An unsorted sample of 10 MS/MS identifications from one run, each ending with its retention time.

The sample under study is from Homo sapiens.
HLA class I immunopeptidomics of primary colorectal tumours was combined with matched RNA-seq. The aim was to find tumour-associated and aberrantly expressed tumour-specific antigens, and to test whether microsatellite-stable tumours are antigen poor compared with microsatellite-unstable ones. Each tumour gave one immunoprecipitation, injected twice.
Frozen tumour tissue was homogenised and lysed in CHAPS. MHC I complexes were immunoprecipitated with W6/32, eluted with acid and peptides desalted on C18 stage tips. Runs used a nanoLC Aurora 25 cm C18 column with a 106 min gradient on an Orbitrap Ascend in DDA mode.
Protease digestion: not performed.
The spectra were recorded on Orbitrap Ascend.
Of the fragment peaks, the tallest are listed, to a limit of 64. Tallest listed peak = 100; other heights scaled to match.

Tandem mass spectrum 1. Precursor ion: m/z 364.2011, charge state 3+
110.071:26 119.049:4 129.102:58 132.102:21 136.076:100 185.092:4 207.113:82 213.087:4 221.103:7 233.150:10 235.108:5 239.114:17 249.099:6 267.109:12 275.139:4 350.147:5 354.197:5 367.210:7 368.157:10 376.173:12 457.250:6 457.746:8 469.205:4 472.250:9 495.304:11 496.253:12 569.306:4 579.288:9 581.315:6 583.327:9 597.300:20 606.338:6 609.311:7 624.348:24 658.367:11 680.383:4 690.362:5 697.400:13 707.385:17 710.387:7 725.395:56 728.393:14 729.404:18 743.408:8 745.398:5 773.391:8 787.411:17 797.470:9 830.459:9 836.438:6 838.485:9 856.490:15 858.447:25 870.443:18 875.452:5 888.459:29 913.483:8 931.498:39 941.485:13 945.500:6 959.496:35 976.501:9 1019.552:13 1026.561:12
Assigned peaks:
- y1, 132.10
- y2, 233.15
- y6, 728.39
- y7, 856.49
- y8, 1019.55
- b2, 235.11
- b6, 729.40
- b7, 858.45
- b8, 959.50
- y6-H2O, 710.39
- y7-H2O, 838.49
- b8-H2O, 941.49
- a2, 207.11
- a8, 931.50
- TH-H2O internal, 221.10
- TH internal, 239.11
- HE-H2O internal, 249.10
- HE internal, 267.11
- THE-H2O internal, 350.15
- KTH internal, 367.21
- THE internal, 368.16
- THET internal, 469.21
- KKTH internal, 495.30
- KTHE internal, 496.25
- H immonium, 110.07
- Y immonium, 136.08
Match: AYKKTHETL
Reliability: almost certain, 99%
Eluted at 14.0 min

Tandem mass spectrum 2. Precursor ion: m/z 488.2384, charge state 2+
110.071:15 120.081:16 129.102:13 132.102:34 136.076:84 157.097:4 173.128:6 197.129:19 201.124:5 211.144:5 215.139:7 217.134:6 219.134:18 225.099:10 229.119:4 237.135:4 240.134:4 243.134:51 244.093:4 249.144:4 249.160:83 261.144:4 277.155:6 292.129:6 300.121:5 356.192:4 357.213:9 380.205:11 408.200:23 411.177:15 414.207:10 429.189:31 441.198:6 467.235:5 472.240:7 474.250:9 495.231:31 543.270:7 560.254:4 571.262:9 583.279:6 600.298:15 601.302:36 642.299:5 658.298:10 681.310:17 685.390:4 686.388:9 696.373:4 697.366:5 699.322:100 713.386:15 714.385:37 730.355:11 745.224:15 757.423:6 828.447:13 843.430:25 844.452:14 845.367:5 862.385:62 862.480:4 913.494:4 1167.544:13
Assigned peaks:
- y2, 292.13
- y3, 429.19
- y5, 642.30
- y6, 699.32
- y7, 862.39
- b2, 277.16
- y3-H2O, 411.18
- y6-H2O, 681.31
- a2, 249.16
- HS internal, 225.10
- VH internal, 237.14
- GNVH internal, 408.20
- H immonium, 110.07
- Y immonium, 136.08
Match: LYGNVHSW
Reliability: almost certain, 99%
Eluted at 61.2 min

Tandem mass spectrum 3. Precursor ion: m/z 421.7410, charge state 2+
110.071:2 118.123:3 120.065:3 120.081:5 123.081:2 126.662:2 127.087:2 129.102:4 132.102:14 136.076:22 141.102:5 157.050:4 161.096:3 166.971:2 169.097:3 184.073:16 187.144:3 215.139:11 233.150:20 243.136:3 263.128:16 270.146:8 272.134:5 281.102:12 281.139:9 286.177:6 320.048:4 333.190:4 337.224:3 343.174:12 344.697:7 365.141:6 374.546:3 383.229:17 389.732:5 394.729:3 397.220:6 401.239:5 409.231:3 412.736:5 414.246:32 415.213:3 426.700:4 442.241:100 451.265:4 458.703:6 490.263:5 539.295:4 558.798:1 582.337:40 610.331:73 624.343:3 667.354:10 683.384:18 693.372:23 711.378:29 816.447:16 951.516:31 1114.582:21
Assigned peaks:
- y1, 132.10
- y2, 233.15
- y4, 401.24
- b2, 272.13
- b3, 343.17
- b4, 442.24
- b5, 539.30
- b6, 610.33
- b7, 711.38
- y2-H2O, 215.14
- y3-H2O, 286.18
- y4-H2O, 383.23
- b7-H2O, 693.37
- a4, 414.25
- a6, 582.34
- a7, 683.38
- prec-H2O++, 412.74
- PA-CO internal, 141.10
- PA internal, 169.10
- PAT internal, 270.15
Match: RDAVPATL
Reliability: almost certain, 99%
Eluted at 44.7 min

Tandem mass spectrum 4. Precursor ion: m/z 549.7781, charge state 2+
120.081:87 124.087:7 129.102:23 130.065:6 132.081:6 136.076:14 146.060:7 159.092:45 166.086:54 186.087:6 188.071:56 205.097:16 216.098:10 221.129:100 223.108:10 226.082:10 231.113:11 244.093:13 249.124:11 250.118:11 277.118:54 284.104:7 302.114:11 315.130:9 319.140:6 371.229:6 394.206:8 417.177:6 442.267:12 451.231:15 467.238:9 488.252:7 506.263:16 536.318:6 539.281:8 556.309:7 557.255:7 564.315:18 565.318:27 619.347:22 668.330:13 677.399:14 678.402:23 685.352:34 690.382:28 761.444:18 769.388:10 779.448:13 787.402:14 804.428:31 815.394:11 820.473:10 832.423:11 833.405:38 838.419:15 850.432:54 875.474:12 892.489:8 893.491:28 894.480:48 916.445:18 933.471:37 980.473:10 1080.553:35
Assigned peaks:
- y1, 166.09
- y7, 850.43
- b2, 249.12
- b4, 506.26
- b5, 619.35
- b6, 690.38
- b7, 804.43
- b8, 933.47
- b8++, 467.24
- y2-H2O, 277.12
- y7-H2O, 832.42
- y7-NH3, 833.41
- y8-NH3, 980.47
- b2-H2O, 231.11
- b4-H2O, 488.25
- b7-NH3, 787.40
- b7-NH3++, 394.21
- b8-NH3, 916.45
- a2, 221.13
- AN internal, 186.09
- NE-CO internal, 216.10
- NE-H2O internal, 226.08
- NE internal, 244.09
- ANE internal, 315.13
- KEL internal, 371.23
- KELA internal, 442.27
- F immonium, 120.08
Match: TFKELANEF
Reliability: almost certain, 99%
Eluted at 80.4 min

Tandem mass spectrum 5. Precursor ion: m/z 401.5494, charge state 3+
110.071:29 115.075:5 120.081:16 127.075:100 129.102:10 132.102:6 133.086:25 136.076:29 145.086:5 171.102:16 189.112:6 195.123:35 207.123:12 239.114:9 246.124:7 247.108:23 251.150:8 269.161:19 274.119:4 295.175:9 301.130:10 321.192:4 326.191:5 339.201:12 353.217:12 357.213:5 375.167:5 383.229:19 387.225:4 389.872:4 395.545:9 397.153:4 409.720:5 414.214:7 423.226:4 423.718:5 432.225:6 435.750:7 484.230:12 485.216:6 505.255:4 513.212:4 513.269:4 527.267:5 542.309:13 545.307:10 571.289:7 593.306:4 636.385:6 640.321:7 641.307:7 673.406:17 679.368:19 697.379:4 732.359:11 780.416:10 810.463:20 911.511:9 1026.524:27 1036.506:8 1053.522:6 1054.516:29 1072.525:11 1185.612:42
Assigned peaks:
- y1, 132.10
- y2, 269.16
- y3, 432.23
- y4, 545.31
- y5, 673.41
- y6, 810.46
- y7, 911.51
- y2-H2O, 251.15
- y3-H2O, 414.21
- b2-H2O, 274.12
- b3-H2O, 375.17
- b4-NH3, 513.21
- b5-H2O, 640.32
- b5-NH3, 641.31
- b8-H2O, 1053.52
- b8-NH3, 1054.52
- b8-H2O++, 527.27
- prec-H2O+++, 395.55
- HKIY internal, 542.31
- H immonium, 110.07
- Y immonium, 136.08
Match: QYTHKIYHL
Reliability: almost certain, 99%
Eluted at 39.1 min

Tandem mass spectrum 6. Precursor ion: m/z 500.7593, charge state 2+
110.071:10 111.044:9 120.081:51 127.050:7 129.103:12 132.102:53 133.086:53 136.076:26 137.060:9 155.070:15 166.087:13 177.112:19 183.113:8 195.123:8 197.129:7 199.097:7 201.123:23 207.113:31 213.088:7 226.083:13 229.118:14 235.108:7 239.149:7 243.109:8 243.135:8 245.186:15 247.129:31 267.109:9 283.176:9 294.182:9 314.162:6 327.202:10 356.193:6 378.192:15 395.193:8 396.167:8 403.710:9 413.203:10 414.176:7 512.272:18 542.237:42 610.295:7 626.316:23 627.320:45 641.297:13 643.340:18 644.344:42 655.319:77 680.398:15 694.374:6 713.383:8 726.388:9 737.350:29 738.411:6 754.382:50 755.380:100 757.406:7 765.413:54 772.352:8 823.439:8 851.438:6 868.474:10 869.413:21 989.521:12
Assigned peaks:
- y1, 132.10
- y2, 247.13
- b2, 267.11
- b3, 414.18
- b4, 542.24
- b5, 655.32
- b6, 754.38
- b7, 869.41
- y2-H2O, 229.12
- b3-H2O, 396.17
- a5, 627.32
- a6, 726.39
- H immonium, 110.07
- F immonium, 120.08
Match: HEFQLVDL
Reliability: almost certain, 99%
Eluted at 94.7 min

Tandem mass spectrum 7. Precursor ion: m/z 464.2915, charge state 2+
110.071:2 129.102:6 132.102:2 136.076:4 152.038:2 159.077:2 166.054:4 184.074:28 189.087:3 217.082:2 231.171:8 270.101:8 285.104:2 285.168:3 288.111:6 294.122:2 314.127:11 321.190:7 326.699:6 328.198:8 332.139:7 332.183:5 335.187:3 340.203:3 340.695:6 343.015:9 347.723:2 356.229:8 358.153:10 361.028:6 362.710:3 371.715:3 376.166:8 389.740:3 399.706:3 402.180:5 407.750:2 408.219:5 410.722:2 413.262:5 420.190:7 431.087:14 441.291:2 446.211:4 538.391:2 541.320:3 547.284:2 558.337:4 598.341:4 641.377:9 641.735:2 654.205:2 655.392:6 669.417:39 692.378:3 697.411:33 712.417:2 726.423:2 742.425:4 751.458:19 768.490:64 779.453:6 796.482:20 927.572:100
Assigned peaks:
- y1, 132.10
- y2, 231.17
- b2, 285.17
- b3, 413.26
- b4, 541.32
- b5, 598.34
- b6, 697.41
- b7, 796.48
- b6-H2O++, 340.20
- b6-NH3++, 340.70
- b7-NH3, 779.45
- b7-H2O++, 389.74
- a6, 669.42
- prec, 927.57
Match: RQKQGVVL
Reliability: almost certain, 99%
Eluted at 28.4 min

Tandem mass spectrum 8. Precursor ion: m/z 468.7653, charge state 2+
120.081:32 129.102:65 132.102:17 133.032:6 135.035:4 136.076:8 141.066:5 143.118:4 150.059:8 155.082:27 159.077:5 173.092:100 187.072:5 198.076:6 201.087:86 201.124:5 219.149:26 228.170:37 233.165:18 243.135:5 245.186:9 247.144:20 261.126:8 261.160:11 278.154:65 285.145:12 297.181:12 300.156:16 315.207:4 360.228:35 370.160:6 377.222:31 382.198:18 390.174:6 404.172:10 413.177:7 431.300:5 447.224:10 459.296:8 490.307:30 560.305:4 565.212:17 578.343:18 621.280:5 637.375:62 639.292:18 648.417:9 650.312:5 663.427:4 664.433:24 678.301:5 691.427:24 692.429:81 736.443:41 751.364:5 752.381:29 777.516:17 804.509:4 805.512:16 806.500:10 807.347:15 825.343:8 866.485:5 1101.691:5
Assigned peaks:
- y1, 150.06
- y2, 278.15
- y3, 377.22
- y4, 490.31
- y5, 637.38
- y6, 736.44
- b2, 201.09
- b3, 300.16
- b4, 447.22
- b5, 560.31
- y2-NH3, 261.13
- a2, 173.09
- VF-CO internal, 219.15
- VK internal, 228.17
- FI-CO internal, 233.17
- VF internal, 247.14
- FI internal, 261.16
- VFI internal, 360.23
- VFIV internal, 459.30
- F immonium, 120.08
Match: AEVFIVKM
Reliability: almost certain, 99%
Eluted at 83.6 min

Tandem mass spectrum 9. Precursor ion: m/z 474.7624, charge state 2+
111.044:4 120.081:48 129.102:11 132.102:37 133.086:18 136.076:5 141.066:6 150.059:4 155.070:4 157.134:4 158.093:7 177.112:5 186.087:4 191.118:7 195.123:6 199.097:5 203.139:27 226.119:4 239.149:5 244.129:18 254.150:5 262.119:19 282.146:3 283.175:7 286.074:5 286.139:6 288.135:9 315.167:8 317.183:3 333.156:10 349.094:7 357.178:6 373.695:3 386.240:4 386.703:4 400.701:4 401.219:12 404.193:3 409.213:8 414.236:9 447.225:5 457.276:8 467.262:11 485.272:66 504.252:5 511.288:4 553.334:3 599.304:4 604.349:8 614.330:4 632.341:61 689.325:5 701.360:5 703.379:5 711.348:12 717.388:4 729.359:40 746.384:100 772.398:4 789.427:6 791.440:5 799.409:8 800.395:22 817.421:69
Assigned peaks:
- y1, 132.10
- y2, 203.14
- y3, 317.18
- b2, 244.13
- b4, 414.24
- b5, 485.27
- b6, 632.34
- b7, 746.38
- b7++, 373.70
- b8, 817.42
- b8++, 409.21
- y4-NH3, 447.23
- b2-H2O, 226.12
- b5-H2O, 467.26
- b6-H2O, 614.33
- b7-NH3, 729.36
- b8-H2O, 799.41
- b8-NH3, 800.40
- b8-NH3++, 400.70
- a4, 386.24
- a5, 457.28
- a6, 604.35
- a8, 789.43
- NA-CO internal, 158.09
- NA internal, 186.09
- FN internal, 262.12
- DGL internal, 286.14
- AFN internal, 333.16
- DGLA internal, 357.18
- AFNA internal, 404.19
- F immonium, 120.08
Match: KDGLAFNAL
Reliability: almost certain, 99%
Eluted at 78.3 min

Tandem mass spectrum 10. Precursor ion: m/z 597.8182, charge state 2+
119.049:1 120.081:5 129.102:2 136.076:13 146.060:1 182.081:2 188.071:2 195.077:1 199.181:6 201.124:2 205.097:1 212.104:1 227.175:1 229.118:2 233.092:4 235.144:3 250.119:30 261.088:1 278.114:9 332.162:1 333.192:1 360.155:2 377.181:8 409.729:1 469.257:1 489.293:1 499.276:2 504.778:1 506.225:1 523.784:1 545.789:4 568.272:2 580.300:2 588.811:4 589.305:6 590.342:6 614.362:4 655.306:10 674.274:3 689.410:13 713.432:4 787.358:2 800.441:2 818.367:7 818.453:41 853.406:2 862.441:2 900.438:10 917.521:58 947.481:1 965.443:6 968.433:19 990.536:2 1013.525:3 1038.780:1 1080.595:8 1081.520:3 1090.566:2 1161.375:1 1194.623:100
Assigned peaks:
- y1, 205.10
- y2, 333.19
- y3, 489.29
- y4, 590.34
- y5, 689.41
- y6, 818.45
- y6++, 409.73
- y7, 917.52
- b2, 278.11
- b3, 377.18
- b4, 506.23
- b7, 862.44
- b8, 990.54
- y6-H2O, 800.44
- b2-NH3, 261.09
- b3-NH3, 360.16
- a2, 250.12
- prec-H2O++, 588.81
- prec-NH3++, 589.31
- prec, 1194.62
- VT internal, 201.12
- VE internal, 229.12
- Y immonium, 136.08
Match: NYVEVTRKW
Reliability: almost certain, 99%
Likely co-fragmented peptide: ETFYSTERY, 2+, precursor 598.27. Ions: y1 182.08, y4 568.27, y5 655.31, y6 818.37, y7 965.44
Eluted at 54.7 min